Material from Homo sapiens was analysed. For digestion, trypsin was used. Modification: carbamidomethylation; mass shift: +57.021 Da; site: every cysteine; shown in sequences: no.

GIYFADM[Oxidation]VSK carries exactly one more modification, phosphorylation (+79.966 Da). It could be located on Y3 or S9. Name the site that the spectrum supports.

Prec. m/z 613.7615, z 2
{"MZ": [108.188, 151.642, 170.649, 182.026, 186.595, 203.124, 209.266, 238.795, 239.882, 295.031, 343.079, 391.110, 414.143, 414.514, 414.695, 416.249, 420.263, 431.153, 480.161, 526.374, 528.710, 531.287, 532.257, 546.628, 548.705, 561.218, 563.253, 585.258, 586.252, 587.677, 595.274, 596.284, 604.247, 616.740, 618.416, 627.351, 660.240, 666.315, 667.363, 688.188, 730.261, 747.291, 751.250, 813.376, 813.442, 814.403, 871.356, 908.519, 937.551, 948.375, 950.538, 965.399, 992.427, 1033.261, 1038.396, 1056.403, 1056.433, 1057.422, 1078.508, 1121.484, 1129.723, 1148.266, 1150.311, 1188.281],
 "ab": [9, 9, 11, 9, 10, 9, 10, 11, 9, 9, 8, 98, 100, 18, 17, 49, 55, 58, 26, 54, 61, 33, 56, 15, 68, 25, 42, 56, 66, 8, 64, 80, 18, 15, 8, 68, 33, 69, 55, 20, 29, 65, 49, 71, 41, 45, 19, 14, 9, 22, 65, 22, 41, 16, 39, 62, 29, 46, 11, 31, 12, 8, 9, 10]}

b3 at 414.143, y6 at 666.315 and y7 at 813.376 will fit Y3 but will not fit S9. The answer is Y3, corresponding to GIY[Phospho]FADM[Oxidation]VSK.

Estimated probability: 99%
Explained peaks: 414.143 (b3), 416.249 (y4-64), 528.710 (y8(2+)), 561.218 (b4), 585.258 (y9(2+)), 595.274 (y5), 666.315 (y6), 813.376 (y7), 1038.396 (y8-18), 1056.403 (y8)